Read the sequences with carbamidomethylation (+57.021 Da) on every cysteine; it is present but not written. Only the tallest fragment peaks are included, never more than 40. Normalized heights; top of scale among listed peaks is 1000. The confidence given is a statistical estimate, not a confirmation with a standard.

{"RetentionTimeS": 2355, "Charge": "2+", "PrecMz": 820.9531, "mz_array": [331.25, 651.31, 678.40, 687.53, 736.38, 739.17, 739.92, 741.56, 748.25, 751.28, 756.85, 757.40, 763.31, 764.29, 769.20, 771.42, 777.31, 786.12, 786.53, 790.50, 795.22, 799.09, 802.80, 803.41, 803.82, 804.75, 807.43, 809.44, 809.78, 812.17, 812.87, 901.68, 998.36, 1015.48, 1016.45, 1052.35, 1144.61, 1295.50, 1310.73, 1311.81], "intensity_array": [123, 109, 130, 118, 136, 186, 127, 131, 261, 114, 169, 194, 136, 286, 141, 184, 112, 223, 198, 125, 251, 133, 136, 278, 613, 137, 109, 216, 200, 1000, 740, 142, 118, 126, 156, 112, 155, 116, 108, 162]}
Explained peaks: 331.25: y3, 678.40: y12 2+, 741.56: b7, 771.42: y7, 812.17: precursor-H2O 2+, 812.87: precursor-NH3 2+, 1015.48: y9, 1310.73: b12
Leading candidate: GLDIVKDELRGNPSK
Estimated confidence: 99%
Other candidates: none close
Mods: none | Chemical formula: C70H121N21O24 | Monoisotopic mass: 1639.8893 Da | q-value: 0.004 | Order not shown by the fragments: G1-D3, I4-K6, L9-N12, P13-K15

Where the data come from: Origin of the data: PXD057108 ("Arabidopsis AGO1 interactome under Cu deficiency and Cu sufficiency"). Sampled organism(s): Arabidopsis thaliana. The sample: strain: Col-0; material: seedlings; time: 12 days growth; extract: Strep-Tactin affinity purification of TST-AGO1 complexes. Peptides were generated by digestion with trypsin. For these measurements the instrument was Orbitrap Fusion and fragmentation was done by CID. Expect fragment mass errors of up to 0.5 m/z.